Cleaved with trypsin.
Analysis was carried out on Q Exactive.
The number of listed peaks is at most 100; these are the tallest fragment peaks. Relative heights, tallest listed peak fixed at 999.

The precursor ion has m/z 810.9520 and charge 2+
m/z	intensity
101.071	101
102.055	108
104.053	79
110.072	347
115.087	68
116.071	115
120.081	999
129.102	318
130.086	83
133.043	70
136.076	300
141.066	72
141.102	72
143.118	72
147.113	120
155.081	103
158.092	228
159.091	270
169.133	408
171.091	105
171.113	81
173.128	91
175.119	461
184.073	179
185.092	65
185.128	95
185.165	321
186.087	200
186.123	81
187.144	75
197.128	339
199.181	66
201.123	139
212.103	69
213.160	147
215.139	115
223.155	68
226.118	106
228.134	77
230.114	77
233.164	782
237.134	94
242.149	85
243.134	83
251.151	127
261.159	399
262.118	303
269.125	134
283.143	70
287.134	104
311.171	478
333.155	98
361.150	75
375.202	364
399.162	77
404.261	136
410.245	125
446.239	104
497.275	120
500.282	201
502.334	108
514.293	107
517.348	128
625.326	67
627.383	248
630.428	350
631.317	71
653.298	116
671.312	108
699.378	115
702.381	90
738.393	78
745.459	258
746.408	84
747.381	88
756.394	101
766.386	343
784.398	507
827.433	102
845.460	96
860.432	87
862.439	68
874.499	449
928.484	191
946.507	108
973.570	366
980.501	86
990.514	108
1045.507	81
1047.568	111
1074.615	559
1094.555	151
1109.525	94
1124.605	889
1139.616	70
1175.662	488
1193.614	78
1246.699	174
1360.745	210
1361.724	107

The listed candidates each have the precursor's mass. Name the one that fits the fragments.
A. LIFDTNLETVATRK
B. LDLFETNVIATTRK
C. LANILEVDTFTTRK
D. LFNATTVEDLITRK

The answer is LFNATTVEDLITRK, option D. The counts of b and y ions that match are 2 for A, 2 for B, 3 for C and 14 for D.

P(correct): 0.99
Fragment annotation: E immonium (102.06); F immonium (120.08); y1-H2O (129.10); y1-NH3 (130.09); y1 (147.11); a2 (233.16); b2 (261.16); int(NAT-H2O) (269.13); int(NAT) (287.13); int(FNA) (333.16); b3 (375.20); y3 (404.26); b4 (446.24); y4 (517.35); y5 (630.43); y6 (745.46); y7 (874.50); y8 (973.57); y9 (1074.62); y10 (1175.66); y11 (1246.70); y12 (1360.75)